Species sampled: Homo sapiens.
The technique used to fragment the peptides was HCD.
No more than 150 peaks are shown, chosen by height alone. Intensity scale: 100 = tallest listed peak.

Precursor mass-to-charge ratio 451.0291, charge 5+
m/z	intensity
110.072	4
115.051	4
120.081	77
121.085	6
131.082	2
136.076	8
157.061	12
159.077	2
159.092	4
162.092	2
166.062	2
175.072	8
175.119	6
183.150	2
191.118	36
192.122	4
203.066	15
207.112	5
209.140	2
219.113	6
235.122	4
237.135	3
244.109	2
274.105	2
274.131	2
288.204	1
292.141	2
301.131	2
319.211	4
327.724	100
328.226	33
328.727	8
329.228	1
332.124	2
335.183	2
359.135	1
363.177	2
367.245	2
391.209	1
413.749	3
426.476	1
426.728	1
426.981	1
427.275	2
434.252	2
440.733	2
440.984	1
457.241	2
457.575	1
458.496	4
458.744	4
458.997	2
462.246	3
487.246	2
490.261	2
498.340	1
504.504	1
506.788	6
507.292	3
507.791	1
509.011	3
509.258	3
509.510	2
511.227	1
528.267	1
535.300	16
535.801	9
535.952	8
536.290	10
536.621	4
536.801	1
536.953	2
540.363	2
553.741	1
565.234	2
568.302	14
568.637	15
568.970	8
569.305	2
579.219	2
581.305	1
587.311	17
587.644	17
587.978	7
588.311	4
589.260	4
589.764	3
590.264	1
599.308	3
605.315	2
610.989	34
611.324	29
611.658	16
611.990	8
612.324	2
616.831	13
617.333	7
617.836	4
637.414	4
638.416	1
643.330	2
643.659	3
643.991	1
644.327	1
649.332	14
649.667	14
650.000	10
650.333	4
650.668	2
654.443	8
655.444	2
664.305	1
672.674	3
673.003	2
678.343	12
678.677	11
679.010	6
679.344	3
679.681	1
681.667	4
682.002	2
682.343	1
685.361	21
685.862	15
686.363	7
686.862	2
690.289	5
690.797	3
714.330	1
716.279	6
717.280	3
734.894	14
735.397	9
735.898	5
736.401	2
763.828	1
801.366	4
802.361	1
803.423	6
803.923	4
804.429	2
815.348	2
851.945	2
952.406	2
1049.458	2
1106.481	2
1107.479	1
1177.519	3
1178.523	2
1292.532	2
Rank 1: AFSDAGPHVHYGWGDPIRLR (0.99)
PTMs: none
Formula: C103H147N31O27
Precursor mass error: +0.4 ppm
Bonds covered: 15 of 19
Measured neutral mass: 2250.109 Da
Order not fixed by the main ion series: A1-F2, G14-D15, P16-R18
Annotation: imm(H) 110.072, imm(F) 120.081, imm(F) M+1 121.085, imm(Y) 136.076, imm(W) 159.092, internal-SD-CO 175.072, y1 175.119, a2 191.118, a2 M+1 192.122, internal-SD 203.066, internal-HV-CO 209.140, b2 219.113, internal-HV 237.135, internal-GW 244.109, internal-SDA 274.105, y2 288.204, internal-GPH 292.141, internal-HY 301.131, y5-NH3^2 319.211, y5^2 327.724, y5^2 M+1 328.226, y5^2 M+2 328.727, y5^2 M+3 329.228, internal-WGD 359.135, internal-AGPH 363.177, internal-PIR 367.245, internal-GPHV 391.209, y7^2 413.749, y3-NH3 427.275, y11^3 457.241, y11^3 M+1 457.575, y12^3 490.261, y8^2 506.788, y8^2 M+1 507.292, y8^2 M+2 507.791, y9^2 535.300, y9^2 M+1 535.801, y13^3 535.952, y13^3 M+1 536.290, y13^3 M+2 536.621, y13^3 M+3 536.953, y4-NH3 540.363, y14^3 568.302, y14^3 M+1 568.637, y14^3 M+2 568.970, y14^3 M+3 569.305, y15^3 587.311, y15^3 M+1 587.644, y15^3 M+2 587.978, y15^3 M+3 588.311, y16^3 610.989, y16^3 M+1 611.324, y16^3 M+2 611.658, y16^3 M+3 611.990, y10^2 616.831, y10^2 M+1 617.333, y10^2 M+2 617.836, y5-NH3 637.414, y5-NH3 M+1 638.416, y17^3 649.332, y17^3 M+1 649.667, y17^3 M+2 650.000, y17^3 M+3 650.333, y5 654.443, y5 M+1 655.444, y18^3 678.343, y18^3 M+1 678.677, y18^3 M+2 679.010, y18^3 M+3 679.344, y11^2 685.361, y11^2 M+1 685.862, y11^2 M+2 686.363, y11^2 M+3 686.862, y12^2 734.894, y12^2 M+1 735.397, y12^2 M+2 735.898, y12^2 M+3 736.401, y13^2 803.423, y13^2 M+1 803.923, y13^2 M+2 804.429, y14^2 851.945